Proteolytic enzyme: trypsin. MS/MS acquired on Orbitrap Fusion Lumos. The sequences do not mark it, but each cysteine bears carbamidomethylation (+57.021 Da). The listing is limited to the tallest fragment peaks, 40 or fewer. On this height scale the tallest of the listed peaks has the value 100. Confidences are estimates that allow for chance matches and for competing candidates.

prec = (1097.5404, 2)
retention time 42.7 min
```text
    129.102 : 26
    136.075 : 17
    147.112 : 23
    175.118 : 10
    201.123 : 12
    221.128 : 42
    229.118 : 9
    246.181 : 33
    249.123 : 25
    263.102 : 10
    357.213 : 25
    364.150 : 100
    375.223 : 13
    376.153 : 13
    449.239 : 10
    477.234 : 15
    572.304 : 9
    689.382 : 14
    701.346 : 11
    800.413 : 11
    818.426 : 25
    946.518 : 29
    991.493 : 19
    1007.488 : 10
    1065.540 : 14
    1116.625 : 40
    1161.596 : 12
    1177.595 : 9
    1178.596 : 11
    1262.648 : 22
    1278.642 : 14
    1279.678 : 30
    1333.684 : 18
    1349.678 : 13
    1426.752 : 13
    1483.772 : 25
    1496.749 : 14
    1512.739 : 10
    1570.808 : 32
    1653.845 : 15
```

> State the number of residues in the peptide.
19 amino acid residues.

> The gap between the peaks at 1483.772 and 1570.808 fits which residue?
The interval measures 87.036 and matches serine (S), residue mass 87.032.

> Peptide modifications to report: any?
Modified: yes (oxidation on M5).

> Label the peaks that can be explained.
- y1-H2O+, 129.102
- immonium Y, 136.075
- y1+, 147.112
- int. TV, 201.123
- a2+, 221.128
- int. DL, 229.118
- y2+, 246.181
- b2+, 249.123
- int. FD, 263.102
- y3-H2O+, 357.213
- b3+, 364.150
- y3+, 375.223
- int. DLM(+15.99), 376.153
- a4+, 449.239
- b4+, 477.234
- y6+, 689.382
- y7-H2O+, 800.413
- y7+, 818.426
- y8+, 946.518
- precursor-CH4SO++, 1065.540
- y10+, 1116.625
- y11+, 1279.678
- y12+, 1426.752
- y13+, 1483.772
- y14+, 1570.808
- y15-CH4SO+, 1653.845

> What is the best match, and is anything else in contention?
TFDLM(+15.99)SGFYGIKENTVEVK
Match probability: 0.99